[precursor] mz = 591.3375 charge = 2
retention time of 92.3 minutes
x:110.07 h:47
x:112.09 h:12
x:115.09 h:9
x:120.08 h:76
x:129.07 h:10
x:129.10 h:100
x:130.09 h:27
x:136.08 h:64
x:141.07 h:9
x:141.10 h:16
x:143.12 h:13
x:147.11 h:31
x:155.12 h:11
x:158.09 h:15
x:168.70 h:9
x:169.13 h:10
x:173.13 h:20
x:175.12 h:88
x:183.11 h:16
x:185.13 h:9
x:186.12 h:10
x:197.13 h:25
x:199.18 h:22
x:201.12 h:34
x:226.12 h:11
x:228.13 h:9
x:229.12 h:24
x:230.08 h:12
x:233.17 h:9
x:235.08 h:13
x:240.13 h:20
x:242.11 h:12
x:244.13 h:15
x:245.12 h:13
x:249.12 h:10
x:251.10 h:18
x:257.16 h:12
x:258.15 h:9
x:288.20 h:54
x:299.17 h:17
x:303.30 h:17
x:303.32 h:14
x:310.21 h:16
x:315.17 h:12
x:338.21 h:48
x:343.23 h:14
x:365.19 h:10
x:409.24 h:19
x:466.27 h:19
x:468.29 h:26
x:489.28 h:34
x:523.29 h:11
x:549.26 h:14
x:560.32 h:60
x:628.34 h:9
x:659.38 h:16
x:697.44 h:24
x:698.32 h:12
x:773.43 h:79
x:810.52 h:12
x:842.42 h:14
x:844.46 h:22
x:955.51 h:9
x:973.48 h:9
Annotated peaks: 175.12 y1; 489.28 y5; 560.32 y6; 659.38 y7; 773.43 y9; 844.46 y10; 338.21 b3; 409.24 b4; 466.27 b5; 523.29 b6; 158.09 y1-NH3; 245.12 y2-NH3; 197.13 a2; 310.21 a3; 228.13 int(GVA); 240.13 int(AVS-H2O); 258.15 int(AVS); 299.17 int(LAGG); 315.17 int(GAVS); 112.09 imm R-NH3
Likeliest peptide: [Gln->pyro-Glu]-QLLAGGVAGAVSR [almost certain]
Modifications: cyclisation to pyroglutamate on the N-terminus
Elemental formula: C51H88N16O16
Precursor error: +3.4 ppm
Intensity explained: 37%
Backbone bonds with an ion: 7 of 12
Protein match: Mitochondrial adenyl nucleotide antiporter SLC25A24 (Slc25a24, Q8BMD8)
Protein positions: 197-209
Neutral mass: 1180.660 Da
Order not shown by the fragments: Q1-L3, G9-S12

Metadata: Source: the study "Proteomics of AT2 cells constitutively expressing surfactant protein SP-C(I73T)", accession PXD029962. Taxon: Mus musculus. The sample: strain: C57BL/6J; material: isolated lung alveolar type 2 cells; genotype: wild type (WT/CreERT). The digesting enzyme was trypsin. Peptides were fragmented with HCD and the spectra were recorded on Q Exactive HF.